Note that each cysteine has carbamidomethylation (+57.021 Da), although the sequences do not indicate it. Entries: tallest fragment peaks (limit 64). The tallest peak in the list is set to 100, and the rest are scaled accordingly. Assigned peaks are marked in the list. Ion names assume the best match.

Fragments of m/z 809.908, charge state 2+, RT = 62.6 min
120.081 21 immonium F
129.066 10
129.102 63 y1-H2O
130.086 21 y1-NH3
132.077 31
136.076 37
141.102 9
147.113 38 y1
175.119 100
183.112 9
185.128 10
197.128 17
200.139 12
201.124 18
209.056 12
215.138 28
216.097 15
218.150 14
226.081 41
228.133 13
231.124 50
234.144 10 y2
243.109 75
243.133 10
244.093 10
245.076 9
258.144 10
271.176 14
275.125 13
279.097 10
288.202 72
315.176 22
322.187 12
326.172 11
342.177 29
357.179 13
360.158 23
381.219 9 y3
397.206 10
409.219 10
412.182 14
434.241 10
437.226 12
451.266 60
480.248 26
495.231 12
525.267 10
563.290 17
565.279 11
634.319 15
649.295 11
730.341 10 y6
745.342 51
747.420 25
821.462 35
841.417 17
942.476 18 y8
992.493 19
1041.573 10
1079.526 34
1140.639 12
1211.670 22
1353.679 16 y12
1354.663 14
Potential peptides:
#1 KHPGEQIVFSDFSK, probable
Matched intensity: 15% | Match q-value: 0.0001 | Source protein: Putative high mobility group B2 protein (hmgb2, Q1JPR1) | Residues: 31-44

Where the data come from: Organism: Schistosoma mansoni. The sample: material: male head; time: adult, 45 days after mouse infection; sex: male. Proteins were subjected to digestion with trypsin.